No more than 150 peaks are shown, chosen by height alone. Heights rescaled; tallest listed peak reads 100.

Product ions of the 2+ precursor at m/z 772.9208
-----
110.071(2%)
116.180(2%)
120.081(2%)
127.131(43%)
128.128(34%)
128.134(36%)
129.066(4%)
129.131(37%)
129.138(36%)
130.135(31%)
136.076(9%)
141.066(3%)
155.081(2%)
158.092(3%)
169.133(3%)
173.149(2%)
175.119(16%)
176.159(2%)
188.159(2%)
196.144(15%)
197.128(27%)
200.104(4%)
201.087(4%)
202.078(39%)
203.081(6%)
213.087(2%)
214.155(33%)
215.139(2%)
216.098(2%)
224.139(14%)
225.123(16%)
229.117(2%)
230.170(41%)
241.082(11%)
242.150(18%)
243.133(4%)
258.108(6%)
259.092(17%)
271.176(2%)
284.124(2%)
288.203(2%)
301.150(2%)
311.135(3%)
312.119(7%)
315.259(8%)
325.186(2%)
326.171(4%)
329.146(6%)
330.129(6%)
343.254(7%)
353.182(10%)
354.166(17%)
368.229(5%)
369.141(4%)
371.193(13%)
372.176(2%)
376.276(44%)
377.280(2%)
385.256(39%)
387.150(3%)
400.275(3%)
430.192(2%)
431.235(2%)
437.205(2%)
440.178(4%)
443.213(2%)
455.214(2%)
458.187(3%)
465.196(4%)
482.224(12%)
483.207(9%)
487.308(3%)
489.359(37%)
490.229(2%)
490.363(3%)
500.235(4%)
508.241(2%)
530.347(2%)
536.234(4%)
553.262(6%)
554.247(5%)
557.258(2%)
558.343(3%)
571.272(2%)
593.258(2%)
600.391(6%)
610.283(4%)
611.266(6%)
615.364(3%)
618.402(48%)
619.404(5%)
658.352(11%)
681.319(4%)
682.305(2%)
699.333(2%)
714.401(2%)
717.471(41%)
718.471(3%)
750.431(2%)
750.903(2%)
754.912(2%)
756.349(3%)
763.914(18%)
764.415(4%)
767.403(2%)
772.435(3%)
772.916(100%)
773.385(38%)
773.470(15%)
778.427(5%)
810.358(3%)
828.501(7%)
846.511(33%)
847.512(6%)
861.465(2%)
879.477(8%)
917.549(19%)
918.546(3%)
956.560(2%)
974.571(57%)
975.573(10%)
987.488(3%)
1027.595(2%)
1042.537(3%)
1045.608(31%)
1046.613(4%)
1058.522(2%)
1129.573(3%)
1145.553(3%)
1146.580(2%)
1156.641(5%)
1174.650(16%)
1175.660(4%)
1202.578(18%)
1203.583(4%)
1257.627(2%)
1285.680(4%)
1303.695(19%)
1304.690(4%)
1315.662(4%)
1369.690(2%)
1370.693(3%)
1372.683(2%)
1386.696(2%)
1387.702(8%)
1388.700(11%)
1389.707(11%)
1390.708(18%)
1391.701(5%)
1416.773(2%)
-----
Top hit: QLEEAGAEVELK(tmt)
Confidence in the match: high
Formula: C64[13C]4H114N15[15N]O24 | Monoisotopic mass: 1543.8296 Da | Matched intensity: 63% | Bond coverage: 11 of 11
Annotation: 974.57 -> y(7) | 618.40 -> y(3) | 376.28 -> y(1) | 127.13 -> reporter | 230.17 -> cleaved tag | 717.47 -> y(4) | 489.36 -> y(2) | 129.13 -> reporter | 128.13 -> reporter | 129.14 -> reporter | 128.13 -> reporter | 214.16 -> a(2) | 846.51 -> y(5) | 130.14 -> reporter | 1045.61 -> y(8) | 1303.70 -> y(10) | 917.55 -> y(6) | 763.91 -> parent-H2O 2+ | 242.15 -> b(2) | 259.09 -> internal EE | 354.17 -> b(3)-NH3 | 1174.65 -> y(9) | 225.12 -> b(2)-NH3 | 224.14 -> b(2)-H2O | 371.19 -> b(3) | 482.22 -> b(4)-H2O | 241.08 -> internal EE-H2O | 975.57 -> y(7) isotope | 353.18 -> b(3)-H2O | 483.21 -> b(4)-NH3 | 828.50 -> y(5)-H2O | 312.12 -> internal EEA-H2O | 611.27 -> b(6)-NH3 | 258.11 -> internal EAG | 329.15 -> internal EAGA | 330.13 -> internal EEA | 553.26 -> b(5)-H2O | 600.39 -> y(3)-H2O | 847.51 -> y(5) isotope | 619.40 -> y(3) isotope | 554.25 -> b(5)-NH3 | 1156.64 -> y(9)-H2O | 1046.61 -> y(8) isotope | 764.42 -> parent-H2O 2+ isotope | 1304.69 -> y(10) isotope | 610.28 -> b(6)-H2O | 243.13 -> internal LE | 200.10 -> internal AGA | 1175.66 -> y(9) isotope | 129.07 -> internal AG | 1285.68 -> y(10)-H2O | 681.32 -> b(7)-H2O | 500.24 -> b(4) | 201.09 -> internal EA | 718.47 -> y(4) isotope | 387.15 -> internal EEAG | 918.55 -> y(6) isotope | 490.36 -> y(2) isotope | 810.36 -> b(8)-H2O | 956.56 -> y(7)-H2O | 443.21 -> internal LEEA | 571.27 -> b(5) | 229.12 -> internal EV | 682.31 -> b(7)-NH3 | 377.28 -> y(1) isotope | 699.33 -> b(7) | 1027.60 -> y(8)-H2O | 372.18 -> internal LEE | 215.14 -> internal LE-CO | 1416.77 -> y(11)

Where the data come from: Organism of origin: Chryseobacterium sp. P567. Sample conditions: strain: WX1; material: cells; time: 24 h; medium: doxycycline degradation medium. The digestion used trypsin. Measured on Orbitrap Exploris 480 (HCD).